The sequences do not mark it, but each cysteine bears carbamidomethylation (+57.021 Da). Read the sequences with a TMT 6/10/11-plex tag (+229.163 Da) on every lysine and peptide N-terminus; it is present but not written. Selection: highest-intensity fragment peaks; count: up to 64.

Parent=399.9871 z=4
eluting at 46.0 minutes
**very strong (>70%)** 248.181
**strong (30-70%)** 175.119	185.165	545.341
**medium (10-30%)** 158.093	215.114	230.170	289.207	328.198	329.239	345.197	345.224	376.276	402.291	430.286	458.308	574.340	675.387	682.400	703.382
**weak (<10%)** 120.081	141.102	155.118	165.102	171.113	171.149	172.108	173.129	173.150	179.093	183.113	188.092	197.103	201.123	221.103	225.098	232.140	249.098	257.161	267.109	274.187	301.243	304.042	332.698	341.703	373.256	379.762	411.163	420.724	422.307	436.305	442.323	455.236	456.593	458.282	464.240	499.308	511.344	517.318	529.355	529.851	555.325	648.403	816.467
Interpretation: VISLSGEHSIIGR - almost certain, 99%
Calculated monoisotopic mass: 1595.9198 Da
Protein match: Superoxide dismutase [Cu-Zn] (Sod1, P08228)
Species: Mus musculus
Precursor neutral mass: 1595.919 Da
Stretches of unproven order: L4-E7
Interpreted peaks: 158.093: y1-NH3 | 175.119: y1 | 215.114: y2-NH3 | 230.170: cleaved tag | 232.140: y2 | 301.243: a1 | 328.198: y3-NH3 | 329.239: b1 | 332.698: y6-H2O 2+ | 341.703: y6 2+ | 345.224: y3 | 411.163: internal SGEH | 442.323: b2 | 458.308: y4 | 511.344: b3-H2O | 529.355: b3 | 545.341: y5 | 682.400: y6

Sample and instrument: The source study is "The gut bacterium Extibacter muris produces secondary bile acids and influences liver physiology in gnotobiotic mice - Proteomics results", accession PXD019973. Source organism: Mus musculus. The sample: material: liver. Digestion was done with trypsin. For these measurements the instrument was Q Exactive HF.